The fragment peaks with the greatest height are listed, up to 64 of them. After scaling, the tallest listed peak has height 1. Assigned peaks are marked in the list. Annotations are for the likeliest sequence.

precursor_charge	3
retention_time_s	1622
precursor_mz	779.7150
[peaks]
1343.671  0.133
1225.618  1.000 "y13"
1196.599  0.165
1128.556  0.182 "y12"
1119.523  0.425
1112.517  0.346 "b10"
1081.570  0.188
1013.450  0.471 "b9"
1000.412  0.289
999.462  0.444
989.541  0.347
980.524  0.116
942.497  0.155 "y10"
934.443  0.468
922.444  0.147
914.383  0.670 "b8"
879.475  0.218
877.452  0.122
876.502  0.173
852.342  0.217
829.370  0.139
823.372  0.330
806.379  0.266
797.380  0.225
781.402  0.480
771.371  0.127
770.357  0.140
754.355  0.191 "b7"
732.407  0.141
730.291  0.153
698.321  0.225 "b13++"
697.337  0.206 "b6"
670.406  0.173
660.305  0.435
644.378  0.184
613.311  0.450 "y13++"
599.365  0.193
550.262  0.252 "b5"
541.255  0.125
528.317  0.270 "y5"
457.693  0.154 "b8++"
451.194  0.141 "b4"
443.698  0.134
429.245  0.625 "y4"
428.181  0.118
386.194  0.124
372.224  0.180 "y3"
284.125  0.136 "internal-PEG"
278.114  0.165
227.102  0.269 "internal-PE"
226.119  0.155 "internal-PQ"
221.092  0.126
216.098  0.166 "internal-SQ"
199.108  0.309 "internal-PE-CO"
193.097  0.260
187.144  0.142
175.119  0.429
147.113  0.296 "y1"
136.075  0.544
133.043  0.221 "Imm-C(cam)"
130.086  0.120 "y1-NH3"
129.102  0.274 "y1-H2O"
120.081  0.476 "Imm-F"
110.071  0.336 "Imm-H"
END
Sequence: SPHEVFGC(+57.02)VVPEGGSQAAVGPQK (confidence 0.99)
Molecular formula: C101H157N29O33S
Mass error: +0.5 ppm
Protein: EZH inhibitory protein (EZHIP, Q86X51)
Protein positions: 105-127
Measured neutral mass: 2336.123 Da
Order not shown by the fragments: S1-E4, E12-G13, G14-A18, P21-Q22
Likely co-fragmented peptide: GYGYGQGAGTLNMDR (2+), giving y1 175.119, b2 221.092, b3 278.114, y7 806.379, y9 934.443, y11 1119.523

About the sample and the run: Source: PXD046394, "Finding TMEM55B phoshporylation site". The sample analysed here came from Homo sapiens. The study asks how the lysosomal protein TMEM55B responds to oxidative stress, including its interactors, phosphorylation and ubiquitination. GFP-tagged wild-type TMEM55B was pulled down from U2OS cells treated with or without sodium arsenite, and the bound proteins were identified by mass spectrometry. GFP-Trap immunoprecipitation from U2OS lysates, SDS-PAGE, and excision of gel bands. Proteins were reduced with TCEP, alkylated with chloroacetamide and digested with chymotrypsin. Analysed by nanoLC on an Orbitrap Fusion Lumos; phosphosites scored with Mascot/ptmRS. Sample conditions: strain: U2OS; material: cells; genotype: TMEM55B wild type-GFP expression (adenovirus); extract: GFP pull-down, gel band, chymotrypsin digest. The spectra come from Orbitrap Fusion Lumos, and fragmentation was by HCD.